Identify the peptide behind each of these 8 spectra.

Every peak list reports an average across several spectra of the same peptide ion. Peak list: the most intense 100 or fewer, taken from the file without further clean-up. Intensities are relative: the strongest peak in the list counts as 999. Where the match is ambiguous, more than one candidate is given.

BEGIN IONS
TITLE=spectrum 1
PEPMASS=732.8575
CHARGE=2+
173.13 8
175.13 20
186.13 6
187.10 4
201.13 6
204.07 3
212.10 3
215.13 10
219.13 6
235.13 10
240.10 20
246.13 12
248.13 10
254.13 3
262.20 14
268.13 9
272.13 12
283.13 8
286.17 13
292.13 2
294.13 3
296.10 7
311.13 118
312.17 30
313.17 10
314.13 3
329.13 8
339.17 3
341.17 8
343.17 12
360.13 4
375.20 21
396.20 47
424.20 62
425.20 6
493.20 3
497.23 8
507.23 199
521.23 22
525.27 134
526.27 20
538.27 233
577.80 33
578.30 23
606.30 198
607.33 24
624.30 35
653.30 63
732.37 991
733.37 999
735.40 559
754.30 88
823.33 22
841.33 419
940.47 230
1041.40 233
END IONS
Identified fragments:
y(1)	175.13
y(2)	312.17
y(4)	538.27
y(5)	653.30
y(6)	754.30
y(7)	841.33
y(8)	940.47
y(9)	1041.40
y(10)²⁺	577.80
b(2)	240.10
b(3)	311.13
b(4)	424.20
b(5)	525.27
b(6)	624.30
y(7)-H2O	823.33
b(5)-H2O	507.23
b(6)-H2O	606.30
a(4)	396.20
b(4) iso1	425.20
b(5) iso1	526.27
Sequence: Q(-17.03)QALTVSTDPEHR, firm
Taxon: Rattus norvegicus

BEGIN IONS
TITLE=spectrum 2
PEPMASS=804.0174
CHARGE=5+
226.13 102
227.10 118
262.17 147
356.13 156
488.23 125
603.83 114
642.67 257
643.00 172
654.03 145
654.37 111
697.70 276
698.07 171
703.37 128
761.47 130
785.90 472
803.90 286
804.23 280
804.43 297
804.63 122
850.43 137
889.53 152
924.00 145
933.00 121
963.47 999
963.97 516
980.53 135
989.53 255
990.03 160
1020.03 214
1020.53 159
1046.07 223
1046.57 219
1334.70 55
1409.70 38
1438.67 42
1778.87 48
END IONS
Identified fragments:
y(2)	262.17
y(4)	488.23
y(9)	1046.57
y(16)²⁺	850.43
y(18)²⁺	963.47
y(19)²⁺	1020.03
b(2)	226.13
b(7)	761.47
b(8)	889.53
b(9)	1020.53
b(11)²⁺	603.83
b(13)	1334.70
b(14)²⁺	703.37
b(19)²⁺	933.00
b(20)²⁺	989.53
b(21)²⁺	1046.07
b(21)³⁺	697.70
b(19)-H2O²⁺	924.00
y(15)²⁺ or y(22)³⁺	785.90
b(20)-H2O²⁺ or y(29)³⁺	980.53
Sequence: KPHTVVVQMGEGAAGTVTTLLPEEPAGALDLTGMRPESR, good
Taxon: Rattus norvegicus

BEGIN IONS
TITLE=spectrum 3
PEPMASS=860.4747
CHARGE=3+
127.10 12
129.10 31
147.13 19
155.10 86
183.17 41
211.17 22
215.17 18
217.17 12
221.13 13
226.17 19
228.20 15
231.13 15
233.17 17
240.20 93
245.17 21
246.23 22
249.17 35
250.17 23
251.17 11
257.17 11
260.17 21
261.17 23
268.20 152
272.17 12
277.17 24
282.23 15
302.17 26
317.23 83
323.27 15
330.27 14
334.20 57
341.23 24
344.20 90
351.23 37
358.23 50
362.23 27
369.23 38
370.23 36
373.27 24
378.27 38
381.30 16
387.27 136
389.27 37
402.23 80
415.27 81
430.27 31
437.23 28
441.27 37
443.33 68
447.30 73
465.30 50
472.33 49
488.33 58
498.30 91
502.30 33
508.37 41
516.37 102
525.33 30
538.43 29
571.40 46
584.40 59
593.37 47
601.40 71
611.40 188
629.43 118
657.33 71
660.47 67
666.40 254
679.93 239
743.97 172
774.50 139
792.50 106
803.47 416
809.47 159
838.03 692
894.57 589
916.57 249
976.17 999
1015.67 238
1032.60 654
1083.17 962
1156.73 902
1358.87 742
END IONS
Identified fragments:
y(1)	147.13
y(2)	246.23
y(3)	317.23
y(6)	666.40
y(7)	803.47
y(7)²⁺	402.23
y(8)	916.57
y(9)	1015.67
y(9)²⁺	508.37
y(12)	1358.87
y(12)²⁺	679.93
y(13)²⁺	743.97
y(15)²⁺	838.03
y(16)²⁺	894.57
y(17)²⁺	976.17
y(18)²⁺	1032.60
y(19)²⁺	1083.17
y(20)²⁺	1156.73
b(2)	155.10
b(3)	268.20
b(4)	415.27
b(5)	516.37
b(6)	629.43
b(7)	792.50
y(1)-H2O	129.10
b(5)-H2O	498.30
a(3)	240.20
a(4)	387.27
a(5)	488.33
a(6)	601.40
b(11)²⁺ or b(6)-H2O	611.40
y(14)²⁺ or y(21)³⁺	809.47
Sequence: GPIFTLYLGMKPFVVLHGYEAVK, firm
Taxon: Rattus norvegicus

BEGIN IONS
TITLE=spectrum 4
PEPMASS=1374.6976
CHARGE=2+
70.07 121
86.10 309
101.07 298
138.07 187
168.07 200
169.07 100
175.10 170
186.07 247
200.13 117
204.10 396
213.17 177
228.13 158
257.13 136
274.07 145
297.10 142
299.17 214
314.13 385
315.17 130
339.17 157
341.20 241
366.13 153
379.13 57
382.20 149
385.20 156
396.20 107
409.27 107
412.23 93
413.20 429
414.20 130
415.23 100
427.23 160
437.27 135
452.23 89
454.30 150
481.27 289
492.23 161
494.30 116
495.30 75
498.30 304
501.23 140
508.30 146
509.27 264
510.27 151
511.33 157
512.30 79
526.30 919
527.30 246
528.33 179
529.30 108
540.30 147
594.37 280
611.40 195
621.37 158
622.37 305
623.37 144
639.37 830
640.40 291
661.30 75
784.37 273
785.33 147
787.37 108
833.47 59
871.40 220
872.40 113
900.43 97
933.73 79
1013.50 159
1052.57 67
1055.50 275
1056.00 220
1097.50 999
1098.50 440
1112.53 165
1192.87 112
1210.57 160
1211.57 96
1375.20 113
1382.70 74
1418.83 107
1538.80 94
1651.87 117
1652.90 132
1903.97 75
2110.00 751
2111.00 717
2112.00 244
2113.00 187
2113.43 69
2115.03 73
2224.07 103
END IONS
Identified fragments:
y(1)	175.10
y(3)	501.23
y(6)	784.37
y(7)	871.40
y(9)	1097.50
y(10)	1210.57
y(18)	2110.00
y(18)²⁺	1055.50
y(19)²⁺	1112.53
b(2)	186.07
b(3)	314.13
b(4)	413.20
b(5)	526.30
b(6)	639.37
b(14)	1538.80
b(15)	1651.87
b(2)-H2O	168.07
b(3)-NH3	297.10
b(4)-NH3	396.20
b(5)-H2O	508.30
b(5)-NH3	509.27
b(6)-H2O	621.37
b(6)-NH3	622.37
a(4)	385.20
a(5)	498.30
a(6)	611.40
P immonium	70.07
L/I immonium	86.10
b(4) iso1	414.20
b(5) iso1	527.30
b(6)-NH3 iso1	623.37
b(6) iso1	640.40
y(6) iso1	785.33
y(7) iso1	872.40
y(9) iso1	1098.50
y(10) iso1	1211.57
b(15) iso1	1652.90
y(18) iso1	2111.00
Sequence: GQQVLIPGFNIEELLPESPGEYYR, good

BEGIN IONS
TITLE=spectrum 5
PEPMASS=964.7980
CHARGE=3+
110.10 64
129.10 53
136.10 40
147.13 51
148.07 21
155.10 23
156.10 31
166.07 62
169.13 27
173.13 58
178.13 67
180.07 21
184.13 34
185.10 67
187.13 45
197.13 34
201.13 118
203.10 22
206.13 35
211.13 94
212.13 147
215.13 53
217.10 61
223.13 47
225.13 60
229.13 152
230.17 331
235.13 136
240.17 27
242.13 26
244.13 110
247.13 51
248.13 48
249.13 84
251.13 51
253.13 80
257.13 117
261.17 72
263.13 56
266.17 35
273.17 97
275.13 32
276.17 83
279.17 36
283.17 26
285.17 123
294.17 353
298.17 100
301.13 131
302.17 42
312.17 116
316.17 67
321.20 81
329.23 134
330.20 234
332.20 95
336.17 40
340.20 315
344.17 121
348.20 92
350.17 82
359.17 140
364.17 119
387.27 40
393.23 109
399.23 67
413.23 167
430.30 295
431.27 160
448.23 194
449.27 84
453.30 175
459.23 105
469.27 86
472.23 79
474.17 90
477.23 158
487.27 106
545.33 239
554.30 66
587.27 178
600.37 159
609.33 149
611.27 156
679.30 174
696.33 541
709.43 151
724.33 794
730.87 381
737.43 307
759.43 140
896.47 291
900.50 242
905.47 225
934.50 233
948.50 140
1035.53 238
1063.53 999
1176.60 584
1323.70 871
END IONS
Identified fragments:
y(1)	147.13
y(2)	294.17
y(3)	393.23
y(3)²⁺	197.13
y(5)	609.33
b(2)	229.13
b(3)	344.17
b(4)	472.23
b(5)	587.27
b(6)	724.33
b(8)	934.50
b(9)	1063.53
b(10)	1176.60
b(11)	1323.70
b(12)²⁺	730.87
b(15)²⁺	905.47
y(1)-H2O	129.10
y(2)-H2O	276.17
y(4)-NH3	477.23
b(2)-H2O	211.13
b(15)-H2O²⁺	896.47
a(2)	201.13
a(3)	316.17
a(6)	696.33
b(17)²⁺ or a(9)	1035.53
H immonium	110.10
Y immonium	136.10
Sequence: LDDQDHPLEIFHYVSLM(+15.99)TLDTVM(+15.99)K, firm

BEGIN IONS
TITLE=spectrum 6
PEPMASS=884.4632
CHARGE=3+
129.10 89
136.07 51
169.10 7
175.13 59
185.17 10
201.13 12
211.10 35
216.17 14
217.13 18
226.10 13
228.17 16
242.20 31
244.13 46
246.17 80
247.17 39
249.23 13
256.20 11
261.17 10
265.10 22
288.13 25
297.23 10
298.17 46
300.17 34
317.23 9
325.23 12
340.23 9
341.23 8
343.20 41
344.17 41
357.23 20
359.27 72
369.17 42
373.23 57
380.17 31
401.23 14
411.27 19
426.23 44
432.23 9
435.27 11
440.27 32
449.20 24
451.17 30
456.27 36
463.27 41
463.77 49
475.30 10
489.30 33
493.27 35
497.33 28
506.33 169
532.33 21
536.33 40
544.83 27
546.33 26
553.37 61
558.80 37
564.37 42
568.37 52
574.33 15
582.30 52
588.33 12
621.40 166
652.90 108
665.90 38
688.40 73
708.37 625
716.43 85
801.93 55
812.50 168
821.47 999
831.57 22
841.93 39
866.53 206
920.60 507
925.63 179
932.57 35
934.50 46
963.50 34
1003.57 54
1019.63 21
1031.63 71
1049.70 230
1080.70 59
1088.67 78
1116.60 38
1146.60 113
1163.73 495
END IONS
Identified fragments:
y(1)	175.13
y(2)	246.17
y(3)	359.27
y(4)	506.33
y(5)	621.40
y(6)	708.37
y(7)	821.47
y(8)	920.60
y(9)	1049.70
y(10)	1163.73
y(10)²⁺	582.30
b(3)	373.23
b(8)	812.50
b(9)	925.63
b(9)²⁺	463.27
b(10)	1088.67
b(10)²⁺	544.83
b(12)²⁺	652.90
b(13)²⁺	688.40
b(15)²⁺	801.93
b(16)²⁺	866.53
y(4)-NH3	489.30
y(9)-H2O	1031.63
y(10)-NH3	1146.60
Y immonium	136.07
Sequence: MLKPAEAALYTDALNEVISDFIAR, firm
Taxon: Rattus norvegicus

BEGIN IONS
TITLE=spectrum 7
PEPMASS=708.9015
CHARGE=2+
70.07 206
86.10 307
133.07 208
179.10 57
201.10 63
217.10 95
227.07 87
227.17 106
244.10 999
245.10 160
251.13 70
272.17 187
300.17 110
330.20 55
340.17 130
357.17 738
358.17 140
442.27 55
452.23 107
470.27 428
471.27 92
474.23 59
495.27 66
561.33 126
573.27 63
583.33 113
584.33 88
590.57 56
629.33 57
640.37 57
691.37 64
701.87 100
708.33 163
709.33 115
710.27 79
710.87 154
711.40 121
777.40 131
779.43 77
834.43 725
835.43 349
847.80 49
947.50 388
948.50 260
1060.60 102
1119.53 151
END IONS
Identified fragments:
y(2)	244.10
y(7)	834.43
y(8)	947.50
y(8)²⁺	474.23
y(9)	1060.60
b(3)	300.17
b(4)	357.17
b(5)	470.27
b(6)	583.33
y(2)-NH3	227.17
b(5)-H2O	452.23
a(3)	272.17
b(4)-NH3 or y(6)-H2O²⁺	340.17
P immonium	70.07
b(4) iso1	358.17
b(5) iso1	471.27
y(7) iso1	835.43
y(8) iso1	948.50
Sequence: IVSGIIHHTQSPK, good
Taxon: Rattus norvegicus

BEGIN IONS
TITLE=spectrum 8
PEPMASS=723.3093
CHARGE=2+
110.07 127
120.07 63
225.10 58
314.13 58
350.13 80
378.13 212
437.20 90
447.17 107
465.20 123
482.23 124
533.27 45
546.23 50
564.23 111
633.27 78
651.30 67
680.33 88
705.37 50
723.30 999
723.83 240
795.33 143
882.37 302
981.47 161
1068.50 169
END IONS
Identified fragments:
y(3)	482.23
y(6)	795.33
y(7)	882.37
y(8)	981.47
y(9)	1068.50
b(3)	378.13
b(4)	465.20
b(5)	564.23
b(6)	651.30
y(5)-H2O	680.33
b(4)-H2O	447.17
b(5)-H2O	546.23
b(6)-H2O	633.27
a(3)	350.13
a(4)	437.20
H immonium	110.07
F immonium	120.07
Sequence: Q(-17.03)EHSVSPTDFC(+57.02)R, good
Taxon: Rattus norvegicus

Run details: The specimen is from Rattus norvegicus. The peptide ions were fragmented by CID. Fragments were measured at unit resolution, so match them within 0.5 m/z.